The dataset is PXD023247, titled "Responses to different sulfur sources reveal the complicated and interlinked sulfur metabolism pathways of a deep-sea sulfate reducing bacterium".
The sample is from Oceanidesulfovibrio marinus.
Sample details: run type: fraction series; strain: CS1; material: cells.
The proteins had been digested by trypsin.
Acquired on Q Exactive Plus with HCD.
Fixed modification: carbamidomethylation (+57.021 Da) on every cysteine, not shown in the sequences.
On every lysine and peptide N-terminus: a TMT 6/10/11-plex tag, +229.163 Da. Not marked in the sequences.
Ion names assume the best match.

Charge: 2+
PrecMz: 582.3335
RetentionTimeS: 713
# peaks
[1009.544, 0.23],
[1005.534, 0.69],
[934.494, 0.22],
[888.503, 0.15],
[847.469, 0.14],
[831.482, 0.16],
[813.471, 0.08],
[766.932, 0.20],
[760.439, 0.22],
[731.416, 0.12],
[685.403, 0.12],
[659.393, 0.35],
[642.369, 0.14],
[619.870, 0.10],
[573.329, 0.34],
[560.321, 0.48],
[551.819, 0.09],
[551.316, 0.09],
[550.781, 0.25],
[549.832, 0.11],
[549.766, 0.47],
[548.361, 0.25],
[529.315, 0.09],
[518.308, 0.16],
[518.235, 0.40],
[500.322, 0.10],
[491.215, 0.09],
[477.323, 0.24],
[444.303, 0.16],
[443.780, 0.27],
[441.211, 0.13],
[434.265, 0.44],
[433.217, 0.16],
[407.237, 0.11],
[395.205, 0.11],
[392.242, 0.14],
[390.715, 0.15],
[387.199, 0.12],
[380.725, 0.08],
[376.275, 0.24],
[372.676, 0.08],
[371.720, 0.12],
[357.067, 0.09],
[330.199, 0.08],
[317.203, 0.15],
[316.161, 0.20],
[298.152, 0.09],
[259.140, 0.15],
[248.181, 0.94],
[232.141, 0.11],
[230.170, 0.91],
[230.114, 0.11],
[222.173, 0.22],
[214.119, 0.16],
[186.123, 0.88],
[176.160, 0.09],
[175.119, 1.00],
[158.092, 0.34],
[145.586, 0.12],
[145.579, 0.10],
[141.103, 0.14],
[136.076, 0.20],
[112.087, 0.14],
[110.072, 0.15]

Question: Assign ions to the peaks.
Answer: 175.119 (y1), 230.170 (tag ion), 560.321 (b4), 659.393 (b5), 573.329 (parent-H2O 2+), 158.092 (y1-NH3), 760.439 (b6), 316.161 (y3-NH3), 831.482 (b7), 259.140 (y2-NH3), 317.203 (b1), 888.503 (b8), 112.087 (imm. R-NH3), 847.469 (y9), 387.199 (y4-NH3), 685.403 (y7-H2O), 230.114 (internal TAG), 813.471 (b7-H2O)

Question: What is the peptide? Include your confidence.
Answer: SGSVVTAGTR (prob. 99%)

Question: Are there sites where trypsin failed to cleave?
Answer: Zero.

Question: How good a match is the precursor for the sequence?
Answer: The error is +1.3 ppm, given a calculated m/z of 582.3327.

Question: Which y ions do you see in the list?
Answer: y1 and y9.

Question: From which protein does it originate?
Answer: Trehalose-binding protein (DQK91_15315, A0A6P1ZDQ5), residues 339 to 348; it is shared, with other genes numbering 1.